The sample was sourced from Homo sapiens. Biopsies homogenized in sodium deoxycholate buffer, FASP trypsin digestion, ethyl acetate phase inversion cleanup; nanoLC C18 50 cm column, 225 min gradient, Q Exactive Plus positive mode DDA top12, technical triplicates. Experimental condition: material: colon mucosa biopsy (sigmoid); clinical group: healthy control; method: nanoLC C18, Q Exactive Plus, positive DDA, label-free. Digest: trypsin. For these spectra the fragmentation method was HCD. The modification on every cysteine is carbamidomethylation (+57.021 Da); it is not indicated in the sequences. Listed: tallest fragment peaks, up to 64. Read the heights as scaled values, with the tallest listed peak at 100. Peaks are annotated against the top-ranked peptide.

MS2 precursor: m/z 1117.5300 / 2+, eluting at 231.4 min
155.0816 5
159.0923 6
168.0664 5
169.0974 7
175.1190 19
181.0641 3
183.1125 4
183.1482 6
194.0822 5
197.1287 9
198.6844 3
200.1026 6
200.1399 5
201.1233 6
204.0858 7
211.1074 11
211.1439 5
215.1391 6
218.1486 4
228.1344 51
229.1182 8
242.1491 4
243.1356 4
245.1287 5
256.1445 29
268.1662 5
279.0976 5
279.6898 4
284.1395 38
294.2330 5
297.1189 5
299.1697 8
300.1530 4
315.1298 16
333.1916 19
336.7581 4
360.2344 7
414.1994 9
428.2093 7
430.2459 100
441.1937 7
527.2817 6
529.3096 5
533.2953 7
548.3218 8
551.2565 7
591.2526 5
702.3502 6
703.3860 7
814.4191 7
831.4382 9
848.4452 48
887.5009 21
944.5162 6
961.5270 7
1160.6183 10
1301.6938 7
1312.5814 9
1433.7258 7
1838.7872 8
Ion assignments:
| m/z | ion |
|---|---|
| 159.0923 | imm(W) |
| 200.1399 | a2+ |
| 211.1074 | b2-NH3+ |
| 228.1344 | b2+ |
| 299.1697 | b3+ |
| 300.1530 | int. ADL |
| 315.1298 | int. QAD |
| 333.1916 | y2+ |
| 414.1994 | b4+ |
| 430.2459 | y3+ |
| 527.2817 | b5+ |
| 529.3096 | y4+ |
| 703.3860 | y6+ |
| 814.4191 | y7-NH3+ |
| 831.4382 | y7+ |
| 944.5162 | y8+ |
| 1301.6938 | y11+ |
ID: VQADLN(deam)CMEDLLQSSVPWK 0.85; alternatively VQADLNCMEDLLQSSVPWK picked at isotope +1 0.10
The 1 Da shift has two readings: isotope or deamidation.
Chemical formula: C96H152N24O33S2
Theoretical neutral mass: 2233.0395 Da
Bonds covered: 11 of 18
From protein: Beta-1,3-galactosyl-O-glycosyl-glycoprotein beta-1,6-N-acetylglucosaminyltransferase 3 (GCNT3, O95395)
Order not shown by the fragments: V1-Q2, N6-M8, E9-L11, W18-K19